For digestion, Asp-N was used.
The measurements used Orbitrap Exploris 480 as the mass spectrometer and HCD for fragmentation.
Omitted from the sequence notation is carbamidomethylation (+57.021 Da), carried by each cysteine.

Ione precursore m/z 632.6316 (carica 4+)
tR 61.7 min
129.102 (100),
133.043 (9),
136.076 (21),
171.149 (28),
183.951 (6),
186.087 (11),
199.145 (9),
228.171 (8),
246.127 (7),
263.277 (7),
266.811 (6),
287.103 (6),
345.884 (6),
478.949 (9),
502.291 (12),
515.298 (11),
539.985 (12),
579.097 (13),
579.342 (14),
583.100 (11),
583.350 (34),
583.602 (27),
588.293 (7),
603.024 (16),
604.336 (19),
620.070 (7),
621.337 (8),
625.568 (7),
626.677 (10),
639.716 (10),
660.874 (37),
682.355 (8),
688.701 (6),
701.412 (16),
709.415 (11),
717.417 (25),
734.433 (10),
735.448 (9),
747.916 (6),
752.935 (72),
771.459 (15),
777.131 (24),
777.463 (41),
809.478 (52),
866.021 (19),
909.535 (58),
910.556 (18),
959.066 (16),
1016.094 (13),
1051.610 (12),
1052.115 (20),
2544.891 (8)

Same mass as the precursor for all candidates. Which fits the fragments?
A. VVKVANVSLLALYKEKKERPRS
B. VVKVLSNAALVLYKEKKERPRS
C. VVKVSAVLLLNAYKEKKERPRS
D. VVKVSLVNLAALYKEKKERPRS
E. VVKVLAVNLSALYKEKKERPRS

VVKVANVSLLALYKEKKERPRS, candidate A.

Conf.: 99%
Annotated peaks:
136.076 immonium Y
171.149 a2
186.087 internal AN
199.145 b2
228.171 internal VK
502.291 y12 3+
539.985 y13 3+
579.342 y9 2+
583.100 y20 4+
639.716 y16 3+
660.874 y10 2+
701.412 y18 3+
717.417 y11 2+
734.433 y19 3+
752.935 y12 2+
777.131 y20 3+
777.463 y20 3+ M+1
809.478 y13 2+
866.021 y14 2+
909.535 y15 2+
959.066 y16 2+
1016.094 y17 2+
1051.610 y18 2+
1052.115 y18 2+ M+1